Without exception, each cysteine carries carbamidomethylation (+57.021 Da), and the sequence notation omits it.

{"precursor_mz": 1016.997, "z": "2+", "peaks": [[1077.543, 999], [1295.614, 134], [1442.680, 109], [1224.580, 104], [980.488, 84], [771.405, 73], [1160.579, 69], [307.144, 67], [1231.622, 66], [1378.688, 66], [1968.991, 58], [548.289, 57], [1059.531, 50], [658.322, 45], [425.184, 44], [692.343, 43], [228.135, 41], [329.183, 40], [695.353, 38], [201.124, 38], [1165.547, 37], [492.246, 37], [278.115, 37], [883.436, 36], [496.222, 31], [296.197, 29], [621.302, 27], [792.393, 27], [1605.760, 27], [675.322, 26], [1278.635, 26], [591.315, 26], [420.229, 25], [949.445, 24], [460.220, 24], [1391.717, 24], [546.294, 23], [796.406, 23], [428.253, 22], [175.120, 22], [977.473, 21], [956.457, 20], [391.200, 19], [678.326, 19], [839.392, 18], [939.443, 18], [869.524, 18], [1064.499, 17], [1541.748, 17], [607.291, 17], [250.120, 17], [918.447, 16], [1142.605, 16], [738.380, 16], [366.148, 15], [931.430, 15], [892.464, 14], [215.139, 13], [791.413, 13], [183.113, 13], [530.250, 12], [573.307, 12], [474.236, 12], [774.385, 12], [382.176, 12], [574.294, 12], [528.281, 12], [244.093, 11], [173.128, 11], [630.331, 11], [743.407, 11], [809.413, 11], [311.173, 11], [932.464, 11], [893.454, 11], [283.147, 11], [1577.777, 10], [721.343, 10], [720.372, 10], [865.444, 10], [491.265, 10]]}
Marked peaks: 307.14 y2+, 420.23 y3+, 491.27 y4+, 548.29 y5+, 695.35 y6+, 796.41 y7+, 883.44 y8+, 980.49 y9+, 1077.54 y10+, 1224.58 y11+, 1295.61 y12+, 1442.68 y13+, 1605.76 y14+, 201.12 b2+, 428.25 b4+, 591.32 b5+, 738.38 b6+, 809.41 b7+, 956.46 b8+, 474.24 y4-NH3+, 678.33 y6-NH3+, 1059.53 y10-H2O+, 1160.58 y11-CH4SO+, 1231.62 y12-CH4SO+, 1378.69 y13-CH4SO+, 1541.75 y14-CH4SO+, 183.11 b2-H2O+, 296.20 b3-H2O+, 573.31 b5-H2O+, 574.29 b5-NH3+, 720.37 b6-H2O+, 791.41 b7-H2O+, 792.39 b7-NH3+, 892.46 b8-CH4SO+, 173.13 a2+, 215.14 int TI, 228.14 int IN, 250.12 int NY-CO, 278.12 int NY, 311.17 int TIN-H2O, 329.18 int TIN, 366.15 int FAM(+15.99), 382.18 int YFA, 391.20 int INY, 425.18 int NYF, 492.25 int TINY, 496.22 int NYFA
Call: VTINYFAM(+15.99)PPSTFGAICK
Certainty: confident
Mods: oxidation on M8
Matched intensity: 78%
Neutral mass: 2031.979 Da
Residues whose order the peaks leave open: V1-T2, I3-N4, C17-K18

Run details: Source species: Enterobacter cloacae. The sample: strain: ATCC 23355; material: cell lysate; extract: streptavidin enrichment of click-labelled proteins. The peptides result from digestion with trypsin. Recorded on Q Exactive Plus. The peak lists were processed by MaxQuant, which moves fragments of known charge to their 1+ m/z.